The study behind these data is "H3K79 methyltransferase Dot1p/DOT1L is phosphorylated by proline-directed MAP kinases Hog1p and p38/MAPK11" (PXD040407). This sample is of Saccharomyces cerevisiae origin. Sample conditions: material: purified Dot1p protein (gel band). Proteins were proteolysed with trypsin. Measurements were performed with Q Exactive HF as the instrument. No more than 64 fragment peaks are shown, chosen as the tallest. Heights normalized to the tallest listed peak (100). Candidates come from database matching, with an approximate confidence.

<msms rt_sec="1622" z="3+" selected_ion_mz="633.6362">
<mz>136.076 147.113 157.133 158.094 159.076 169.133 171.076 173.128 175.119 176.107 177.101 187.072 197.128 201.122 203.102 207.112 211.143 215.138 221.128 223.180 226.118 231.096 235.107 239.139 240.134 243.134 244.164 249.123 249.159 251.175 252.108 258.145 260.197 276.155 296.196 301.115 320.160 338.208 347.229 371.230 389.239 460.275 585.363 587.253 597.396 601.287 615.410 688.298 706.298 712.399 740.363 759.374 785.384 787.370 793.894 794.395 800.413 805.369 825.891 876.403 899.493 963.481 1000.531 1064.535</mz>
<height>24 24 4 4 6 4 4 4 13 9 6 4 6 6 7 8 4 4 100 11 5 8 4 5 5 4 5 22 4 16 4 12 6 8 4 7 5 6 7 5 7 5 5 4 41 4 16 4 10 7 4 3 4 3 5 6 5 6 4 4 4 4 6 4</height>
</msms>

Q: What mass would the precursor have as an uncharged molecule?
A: Subtract 1.00728 from the m/z and multiply the result by 3: 1897.887 Da.

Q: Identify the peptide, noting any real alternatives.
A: TFAYTNHTVM[Oxidation]QEALEK
Certainty: very high, 99%
Other candidates: n/a

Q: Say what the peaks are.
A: 136.076 -> immonium Y; 147.113 -> y1+; 173.128 -> int TV-CO; 201.122 -> int TV; 207.112 -> int AY-CO; 215.138 -> int LE-CO; 221.128 -> a2+; 235.107 -> int AY; 243.134 -> int LE; 249.123 -> b2+; 252.108 -> int NH; 258.145 -> y2-H2O+; 276.155 -> y2+; 320.160 -> b3+; 371.230 -> y3-H2O+; 389.239 -> y3+; 460.275 -> y4+; 793.894 -> y14-CH4SO++; 794.395 -> y14-CH4SO++ isotope; 800.413 -> y7-CH4SO+; 825.891 -> y14++; 963.481 -> y8+; 1000.531 -> y9-CH4SO+; 1064.535 -> y9+

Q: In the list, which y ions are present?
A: y1, y2, y3, y4, y8, y9 and y14.

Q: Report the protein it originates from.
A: Glycogen phosphorylase (GPH1, P06738), residues 422 to 437.

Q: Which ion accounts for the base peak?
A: What appears at m/z 221.128 is a2+, namely the first 2 residues (TF), charge 1+, minus CO.

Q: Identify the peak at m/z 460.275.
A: m/z 460.275 represents y4+, namely the last 4 residues (ALEK), charge 1+.